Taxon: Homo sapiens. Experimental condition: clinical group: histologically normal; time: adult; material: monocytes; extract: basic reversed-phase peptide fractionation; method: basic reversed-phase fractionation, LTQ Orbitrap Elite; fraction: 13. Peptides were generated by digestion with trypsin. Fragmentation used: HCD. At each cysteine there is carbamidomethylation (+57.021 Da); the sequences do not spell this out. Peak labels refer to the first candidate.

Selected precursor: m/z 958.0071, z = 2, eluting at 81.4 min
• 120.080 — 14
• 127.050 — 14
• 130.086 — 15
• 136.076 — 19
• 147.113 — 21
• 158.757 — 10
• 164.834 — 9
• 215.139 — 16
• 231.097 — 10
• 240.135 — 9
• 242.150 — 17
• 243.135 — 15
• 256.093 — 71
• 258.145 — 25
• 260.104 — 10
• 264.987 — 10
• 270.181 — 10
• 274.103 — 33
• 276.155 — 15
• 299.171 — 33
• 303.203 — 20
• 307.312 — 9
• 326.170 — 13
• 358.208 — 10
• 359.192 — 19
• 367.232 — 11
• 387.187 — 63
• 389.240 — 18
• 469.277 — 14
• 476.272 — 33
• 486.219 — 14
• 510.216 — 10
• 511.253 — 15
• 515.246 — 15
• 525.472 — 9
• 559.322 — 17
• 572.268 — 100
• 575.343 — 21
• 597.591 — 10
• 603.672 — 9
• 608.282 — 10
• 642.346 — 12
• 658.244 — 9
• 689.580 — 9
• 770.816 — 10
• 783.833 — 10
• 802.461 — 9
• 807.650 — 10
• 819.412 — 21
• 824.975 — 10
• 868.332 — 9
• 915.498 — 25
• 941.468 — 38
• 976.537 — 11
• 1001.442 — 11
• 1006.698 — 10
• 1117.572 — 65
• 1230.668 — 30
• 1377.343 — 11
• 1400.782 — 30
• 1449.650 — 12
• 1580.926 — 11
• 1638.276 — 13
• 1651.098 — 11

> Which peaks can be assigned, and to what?
y1 147.11 | y2 276.16 | y3 389.24 | y4 476.27 | y5 575.34 | y7 819.41 | y10 1117.57 | y11 1230.67 | b2 274.10 | b3 387.19 | b4 515.25 | b5 572.27 | y1-NH3 130.09 | y2-H2O 258.15 | b2-H2O 256.09 | a3 359.19 | int(EL-CO) 215.14 | int(LQ) 242.15 | int(EL) 243.14 | int(LQG) 299.17 | int(QLDE) 486.22

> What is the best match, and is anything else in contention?
- (+43.01)-TELQGLIGQLDEVSLEK: 99%

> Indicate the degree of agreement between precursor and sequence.
Expected m/z 958.0046; deviation +2.6 ppm.

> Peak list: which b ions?
b2, b3, b4 and b5.